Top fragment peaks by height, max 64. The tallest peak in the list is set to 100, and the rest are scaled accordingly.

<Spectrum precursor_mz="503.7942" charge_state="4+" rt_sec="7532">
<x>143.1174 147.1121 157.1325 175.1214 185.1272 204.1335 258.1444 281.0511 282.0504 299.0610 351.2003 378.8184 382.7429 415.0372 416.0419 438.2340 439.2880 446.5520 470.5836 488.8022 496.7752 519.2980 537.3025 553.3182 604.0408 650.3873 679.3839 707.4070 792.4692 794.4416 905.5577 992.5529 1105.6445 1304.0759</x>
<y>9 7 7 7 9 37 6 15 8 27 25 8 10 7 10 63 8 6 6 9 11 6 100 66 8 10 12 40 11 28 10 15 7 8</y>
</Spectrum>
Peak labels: 147.1121 y1; 204.1335 y2; 351.2003 y3; 438.2340 y4; 537.3025 y5; 650.3873 y6; 707.4070 y7; 794.4416 y8; 679.3839 b6; 792.4692 b7; 905.5577 b8; 488.8022 b9++; 1105.6445 b10; 553.3182 b10++; 519.2980 y5-H2O; 157.1325 internal-AI-CO; 185.1272 internal-AI; 258.1444 internal-KE
Candidate sequences:
1. RPKEPAILAEISGIVSFGK 99%
Elemental formula: C92H154N24O26; Calculated monoisotopic mass: 2011.1466 Da; Precursor error: +0.5 ppm; Share of listed intensity explained: 74%; Protein: DNA-directed RNA polymerase subunit beta' (rpoC, P0A8T8); Organism: Escherichia coli; Order not shown by the fragments: R1-A6

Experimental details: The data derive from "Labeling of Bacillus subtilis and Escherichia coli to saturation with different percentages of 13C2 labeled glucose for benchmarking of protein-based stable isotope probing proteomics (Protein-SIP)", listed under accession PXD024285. Organisms in this study: Escherichia coli and Bacillus subtilis subsp. subtilis 6051-HGW. Experimental condition: strain: K12; material: cells; medium: M9 minimal medium with glucose; treatment: glucose-2-13C labeling; dose: 0% 13C2 glucose (natural abundance). Protein cleavage by trypsin. Fragmentation: HCD; instrument: Q Exactive Plus.